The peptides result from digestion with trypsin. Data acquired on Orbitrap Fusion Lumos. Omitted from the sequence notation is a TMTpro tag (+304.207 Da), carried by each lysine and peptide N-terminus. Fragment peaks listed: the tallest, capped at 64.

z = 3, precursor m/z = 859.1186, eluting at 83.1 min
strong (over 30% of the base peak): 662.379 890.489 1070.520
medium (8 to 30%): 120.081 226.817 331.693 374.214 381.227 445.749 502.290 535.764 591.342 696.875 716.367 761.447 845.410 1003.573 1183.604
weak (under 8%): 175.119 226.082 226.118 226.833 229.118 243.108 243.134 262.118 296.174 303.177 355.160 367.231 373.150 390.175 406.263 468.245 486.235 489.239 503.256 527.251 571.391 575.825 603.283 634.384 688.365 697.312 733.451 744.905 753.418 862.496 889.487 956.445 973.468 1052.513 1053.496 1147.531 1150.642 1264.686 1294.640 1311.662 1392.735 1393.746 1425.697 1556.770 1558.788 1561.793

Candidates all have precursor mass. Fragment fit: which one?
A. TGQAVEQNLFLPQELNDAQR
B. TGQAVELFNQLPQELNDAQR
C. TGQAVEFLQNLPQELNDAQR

The answer is TGQAVELFNQLPQELNDAQR, option B. Ion types: b and y; matched: 17 for A, 22 for B and 19 for C.

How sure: confident
Interpreted peaks:
y9: 1070.52
b6: 890.49
b4: 662.38
b5: 761.45
b7: 1003.57
y3: 374.21
b3: 591.34
y10: 1183.60
y7: 845.41
y9 2+: 535.76
y6: 716.37
imm F: 120.08
y5: 603.28
int NQ: 243.11
b8: 1150.64
int PQ: 226.12
int PQE: 355.16
y8: 973.47
int FNQ: 390.18
int FN: 262.12
y9-NH3: 1053.50
y1: 175.12
y12: 1425.70
b9: 1264.69
y4: 489.24
b1: 406.26
y11: 1311.66
int LPQE: 468.25
int VE: 229.12
y9-H2O: 1052.51
a6: 862.50
y9-NH3 2+: 527.25
y2: 303.18
a4: 634.38
b10 M+1: 1393.75
y11-NH3: 1294.64
a5: 733.45
b10: 1392.74
y8-NH3: 956.45
int EL: 243.13
int PQELND: 697.31